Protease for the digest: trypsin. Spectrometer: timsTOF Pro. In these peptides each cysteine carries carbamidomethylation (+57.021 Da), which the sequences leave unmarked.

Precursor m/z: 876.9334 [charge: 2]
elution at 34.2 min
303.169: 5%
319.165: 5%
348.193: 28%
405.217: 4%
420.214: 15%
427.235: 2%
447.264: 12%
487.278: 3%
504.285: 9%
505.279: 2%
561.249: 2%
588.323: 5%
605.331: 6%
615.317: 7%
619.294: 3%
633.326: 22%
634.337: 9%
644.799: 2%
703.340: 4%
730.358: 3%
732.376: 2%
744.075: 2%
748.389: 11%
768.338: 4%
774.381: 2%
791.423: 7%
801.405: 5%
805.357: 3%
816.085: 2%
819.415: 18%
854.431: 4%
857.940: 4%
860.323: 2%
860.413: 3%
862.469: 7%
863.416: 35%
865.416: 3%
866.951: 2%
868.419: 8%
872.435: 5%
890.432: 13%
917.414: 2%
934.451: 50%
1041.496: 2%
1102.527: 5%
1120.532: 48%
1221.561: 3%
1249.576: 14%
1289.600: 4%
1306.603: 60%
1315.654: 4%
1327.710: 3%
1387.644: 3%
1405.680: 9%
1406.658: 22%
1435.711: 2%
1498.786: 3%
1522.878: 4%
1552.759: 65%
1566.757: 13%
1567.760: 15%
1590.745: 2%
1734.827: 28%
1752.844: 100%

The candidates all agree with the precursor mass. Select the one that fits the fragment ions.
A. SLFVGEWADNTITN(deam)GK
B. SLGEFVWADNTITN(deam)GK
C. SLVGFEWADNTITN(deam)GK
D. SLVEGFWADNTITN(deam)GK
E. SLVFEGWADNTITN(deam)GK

Candidate A.

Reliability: high, 95%
Marked peaks: 319.165 y3, 420.214 y4, 634.337 y6, 748.389 y7, 863.416 y8, 934.451 y9, 1120.532 y10, 1249.576 y11, 1306.603 y12, 1405.680 y13, 703.340 y13^2+, 1552.759 y14, 348.193 b3, 447.264 b4, 504.285 b5, 633.326 b6, 819.415 b7, 890.432 b8, 917.414 y9-NH3, 1102.527 y10-H2O, 644.799 y12-H2O^2+, 1387.644 y13-H2O, 615.317 b6-H2O, 801.405 b7-H2O, 872.435 b8-H2O, 1315.654 b12-H2O, 605.331 a6, 868.419 p-NH3^2+